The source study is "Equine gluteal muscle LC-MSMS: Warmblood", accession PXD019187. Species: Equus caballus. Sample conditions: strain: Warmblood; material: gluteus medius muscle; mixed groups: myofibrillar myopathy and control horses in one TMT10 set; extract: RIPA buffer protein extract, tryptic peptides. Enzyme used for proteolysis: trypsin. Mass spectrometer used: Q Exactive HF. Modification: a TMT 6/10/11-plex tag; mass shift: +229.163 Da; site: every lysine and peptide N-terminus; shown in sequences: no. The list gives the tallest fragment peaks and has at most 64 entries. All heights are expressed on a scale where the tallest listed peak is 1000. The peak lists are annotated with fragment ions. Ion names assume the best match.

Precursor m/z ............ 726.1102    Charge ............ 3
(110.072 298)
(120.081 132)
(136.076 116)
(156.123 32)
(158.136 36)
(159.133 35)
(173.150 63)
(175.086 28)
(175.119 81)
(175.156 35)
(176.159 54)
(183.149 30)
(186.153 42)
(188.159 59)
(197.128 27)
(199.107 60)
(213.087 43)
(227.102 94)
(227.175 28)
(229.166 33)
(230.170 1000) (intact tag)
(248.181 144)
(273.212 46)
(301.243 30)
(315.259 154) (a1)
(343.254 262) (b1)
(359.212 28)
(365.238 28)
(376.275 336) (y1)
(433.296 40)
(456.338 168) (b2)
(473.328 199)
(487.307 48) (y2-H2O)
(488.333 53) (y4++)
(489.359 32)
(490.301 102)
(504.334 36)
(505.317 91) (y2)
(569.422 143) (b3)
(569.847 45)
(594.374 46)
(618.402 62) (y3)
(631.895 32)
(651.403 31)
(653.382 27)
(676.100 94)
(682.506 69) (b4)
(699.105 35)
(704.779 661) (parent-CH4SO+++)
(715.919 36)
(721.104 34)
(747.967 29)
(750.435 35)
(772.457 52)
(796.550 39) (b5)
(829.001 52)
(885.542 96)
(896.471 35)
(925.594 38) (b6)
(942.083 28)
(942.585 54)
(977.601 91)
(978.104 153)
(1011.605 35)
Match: ILLLNEM(+15.99)EKLEK
Estimated probability: 99%
Chemical formula: C90[13C]12H177N18[15N]3O27S; Calculated monoisotopic mass: 2175.3157 Da; Precursor error: -3.2 ppm; Explained intensity: 51%; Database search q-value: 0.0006; From protein: Glycogen debranching enzyme (AGL, F6TE92); Location: 9-20; Taxon: Equus caballus; Residues the ladder does not order: M7-E8